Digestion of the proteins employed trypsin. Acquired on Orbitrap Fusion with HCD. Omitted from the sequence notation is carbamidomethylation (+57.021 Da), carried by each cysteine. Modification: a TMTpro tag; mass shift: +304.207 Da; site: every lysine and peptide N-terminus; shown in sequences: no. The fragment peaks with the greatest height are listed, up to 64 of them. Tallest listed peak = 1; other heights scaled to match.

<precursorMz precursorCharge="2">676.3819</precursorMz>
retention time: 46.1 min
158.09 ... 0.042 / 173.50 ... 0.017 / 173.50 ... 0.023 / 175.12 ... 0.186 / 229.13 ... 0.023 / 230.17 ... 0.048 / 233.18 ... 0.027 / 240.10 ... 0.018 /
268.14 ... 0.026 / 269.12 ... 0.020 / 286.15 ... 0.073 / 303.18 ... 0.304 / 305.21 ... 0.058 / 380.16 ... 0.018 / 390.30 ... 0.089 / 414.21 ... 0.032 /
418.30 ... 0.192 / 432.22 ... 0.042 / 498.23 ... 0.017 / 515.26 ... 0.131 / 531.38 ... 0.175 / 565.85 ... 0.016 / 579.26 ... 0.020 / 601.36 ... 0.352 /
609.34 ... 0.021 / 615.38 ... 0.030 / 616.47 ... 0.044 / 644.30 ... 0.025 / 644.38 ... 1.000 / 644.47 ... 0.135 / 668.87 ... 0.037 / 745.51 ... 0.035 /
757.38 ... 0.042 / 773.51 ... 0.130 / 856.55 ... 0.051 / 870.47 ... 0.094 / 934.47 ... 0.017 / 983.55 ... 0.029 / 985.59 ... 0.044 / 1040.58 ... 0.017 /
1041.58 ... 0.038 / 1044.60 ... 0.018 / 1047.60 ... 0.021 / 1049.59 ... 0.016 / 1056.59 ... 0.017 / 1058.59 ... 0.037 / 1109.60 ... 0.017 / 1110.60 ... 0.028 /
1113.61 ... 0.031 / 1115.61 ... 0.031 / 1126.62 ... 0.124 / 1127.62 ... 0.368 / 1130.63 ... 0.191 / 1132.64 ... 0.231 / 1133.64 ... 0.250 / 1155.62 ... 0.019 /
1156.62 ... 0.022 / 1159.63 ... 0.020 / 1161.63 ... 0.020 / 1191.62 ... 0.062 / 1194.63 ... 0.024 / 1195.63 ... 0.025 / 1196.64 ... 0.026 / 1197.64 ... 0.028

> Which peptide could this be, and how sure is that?
  LLIEM[+15.9949]EQR (very high, 99%)

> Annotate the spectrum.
{"y1-NH3": 158.09, "y1": 175.12, "y2-NH3": 286.15, "y2": 303.18, "tag ion": 305.21, "a1": 390.30, "y3-H2O": 414.21, "b1": 418.30, "y3": 432.22, "y4-CH4SO": 515.26, "b2": 531.38, "y4": 579.26, "a3": 616.47, "y5-CH4SO": 644.30, "precursor-CH4SO++": 644.38, "b3": 644.47, "a4": 745.51, "y6-CH4SO": 757.38, "b4": 773.51, "b5-CH4SO": 856.55, "y7-CH4SO": 870.47, "y7": 934.47, "b6-CH4SO": 985.59, "b6": 1049.59, "b7-H2O": 1159.63}